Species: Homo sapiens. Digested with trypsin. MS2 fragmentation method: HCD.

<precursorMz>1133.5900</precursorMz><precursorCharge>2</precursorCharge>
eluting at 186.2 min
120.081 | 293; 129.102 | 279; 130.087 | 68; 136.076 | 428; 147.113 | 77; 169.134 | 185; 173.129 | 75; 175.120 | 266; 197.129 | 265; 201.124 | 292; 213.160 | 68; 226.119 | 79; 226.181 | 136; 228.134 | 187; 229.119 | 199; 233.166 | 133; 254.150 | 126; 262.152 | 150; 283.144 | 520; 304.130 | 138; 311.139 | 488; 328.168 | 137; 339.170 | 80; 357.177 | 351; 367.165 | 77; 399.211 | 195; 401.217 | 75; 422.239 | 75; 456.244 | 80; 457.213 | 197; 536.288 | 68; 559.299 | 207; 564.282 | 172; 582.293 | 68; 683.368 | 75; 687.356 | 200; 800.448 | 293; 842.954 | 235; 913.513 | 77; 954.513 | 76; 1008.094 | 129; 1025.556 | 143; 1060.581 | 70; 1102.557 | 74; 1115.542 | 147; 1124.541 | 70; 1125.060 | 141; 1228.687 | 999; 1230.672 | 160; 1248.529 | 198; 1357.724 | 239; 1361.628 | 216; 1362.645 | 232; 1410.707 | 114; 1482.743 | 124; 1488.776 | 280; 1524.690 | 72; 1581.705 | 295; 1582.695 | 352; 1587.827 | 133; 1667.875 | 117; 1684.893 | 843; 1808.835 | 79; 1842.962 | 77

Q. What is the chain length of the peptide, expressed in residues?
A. A total of 20 residues.

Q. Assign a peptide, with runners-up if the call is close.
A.
* YFLGTPVMEPAFIIQHFAGK, firm

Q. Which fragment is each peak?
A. 120.081 F immonium | 129.102 y1-H2O | 130.087 y1-NH3 | 136.076 Y immonium | 147.113 y1 | 169.134 int PV-CO | 197.129 int PV | 283.144 a2 | 311.139 b2 | 328.168 int PVM | 422.239 y4 | 457.213 int PVME | 559.299 y5 | 564.282 b5-H2O | 582.293 b5 | 687.356 y6 | 800.448 y7 | 842.954 y15 2+ | 913.513 y8 | 1060.581 y9 | 1125.060 prec-NH3 2+ | 1228.687 y11 | 1357.724 y12 | 1488.776 y13 | 1587.827 y14 | 1667.875 y15-NH3 | 1684.893 y15 | 1842.962 y17

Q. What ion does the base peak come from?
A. m/z 1228.687 represents y11, namely the last 11 residues (PAFIIQHFAGK), charge 1+.

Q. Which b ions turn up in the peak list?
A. b2 and b5.

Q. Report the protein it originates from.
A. Unconventional myosin-IXb (MYO9B, Q13459), residues 620 to 639.